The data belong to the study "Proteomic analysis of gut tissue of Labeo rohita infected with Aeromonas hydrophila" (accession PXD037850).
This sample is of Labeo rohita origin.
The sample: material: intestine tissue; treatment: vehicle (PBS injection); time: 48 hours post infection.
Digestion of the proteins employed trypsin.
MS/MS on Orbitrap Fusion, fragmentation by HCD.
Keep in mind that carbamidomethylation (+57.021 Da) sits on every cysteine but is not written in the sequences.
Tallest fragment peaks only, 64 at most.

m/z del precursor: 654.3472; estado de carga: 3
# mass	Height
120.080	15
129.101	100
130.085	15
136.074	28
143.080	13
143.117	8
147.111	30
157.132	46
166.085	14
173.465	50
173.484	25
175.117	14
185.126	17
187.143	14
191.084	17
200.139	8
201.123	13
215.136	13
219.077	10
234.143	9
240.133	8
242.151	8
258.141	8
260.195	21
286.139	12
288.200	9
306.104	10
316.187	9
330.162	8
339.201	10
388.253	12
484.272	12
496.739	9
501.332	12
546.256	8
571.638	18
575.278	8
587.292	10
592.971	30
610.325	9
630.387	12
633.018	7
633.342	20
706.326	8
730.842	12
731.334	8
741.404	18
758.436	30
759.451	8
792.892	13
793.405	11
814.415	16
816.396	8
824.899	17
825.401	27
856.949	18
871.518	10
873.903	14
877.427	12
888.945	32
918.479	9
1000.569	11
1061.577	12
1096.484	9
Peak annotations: 129.10 [y1-H2O+], 130.09 [y1-NH3+], 147.11 [y1+], 157.13 [a2+], 185.13 [b2+], 260.20 [y2+], 388.25 [y3+], 484.27 [internal IQEI], 501.33 [y4+], 592.97 [y14+++], 730.84 [b12++], 741.40 [y6-NH3+], 758.44 [y6+], 814.42 [b7+], 816.40 [y13-NH3++], 824.90 [y13++], 825.40 [y13++ isotope], 856.95 [y14-CH4SO++], 871.52 [y7+], 888.95 [y14++], 1000.57 [y8+]
Assignment: ALKDEEKM[Oxidation]EIQEIQLK
Estimated probability: 0.50
Alternatives: ALKDEEKM[Oxidation]ELQEIQLK, probability 0.50
Precursor neutral mass: 1960.020 Da